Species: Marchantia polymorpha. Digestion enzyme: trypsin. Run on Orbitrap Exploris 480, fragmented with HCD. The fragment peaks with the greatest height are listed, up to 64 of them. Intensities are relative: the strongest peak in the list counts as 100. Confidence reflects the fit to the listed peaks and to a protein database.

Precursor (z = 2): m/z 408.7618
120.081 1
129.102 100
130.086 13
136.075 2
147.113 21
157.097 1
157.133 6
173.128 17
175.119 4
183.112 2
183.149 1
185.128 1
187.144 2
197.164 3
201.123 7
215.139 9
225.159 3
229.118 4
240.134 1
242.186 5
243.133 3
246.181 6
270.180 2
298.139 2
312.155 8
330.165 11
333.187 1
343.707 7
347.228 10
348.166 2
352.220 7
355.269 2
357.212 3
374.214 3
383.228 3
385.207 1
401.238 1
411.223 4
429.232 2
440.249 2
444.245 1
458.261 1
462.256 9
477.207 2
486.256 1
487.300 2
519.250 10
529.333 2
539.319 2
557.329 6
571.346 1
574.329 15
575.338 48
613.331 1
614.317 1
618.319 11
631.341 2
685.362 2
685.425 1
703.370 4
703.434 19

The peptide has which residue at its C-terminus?
K, that is, lysine.

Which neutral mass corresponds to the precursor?
A neutral mass of 815.509 Da follows from (m/z − 1.00728) × 2.

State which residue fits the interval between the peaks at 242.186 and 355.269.
The peaks are 113.083 apart, matching leucine or isoleucine (L/I) with residue mass 113.084.

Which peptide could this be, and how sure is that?
* LKLDTVK 0.99

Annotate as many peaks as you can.
y(1)-H2O (129.10), y(1)-NH3 (130.09), y(1) (147.11), b(2)-NH3 (225.16), b(2) (242.19), y(2) (246.18), y(6)-NH3²⁺ (343.71), y(3) (347.23), y(6)²⁺ (352.22), b(3) (355.27), int(KLD) (357.21), int(LDTV) (429.23), y(4)-H2O (444.25), int(KLDT) (458.26), y(4) (462.26), y(5)-H2O (557.33), b(5) (571.35), y(5) (575.34), y(6)-H2O (685.43), y(6) (703.43)
Probably co-isolated: LESIAQR/2 at m/z 408.73, with y(1) (175.12), b(2) (243.13), b(3) (330.17), y(3) (374.21), y(4) (487.30), y(5) (574.33), y(6) (703.37)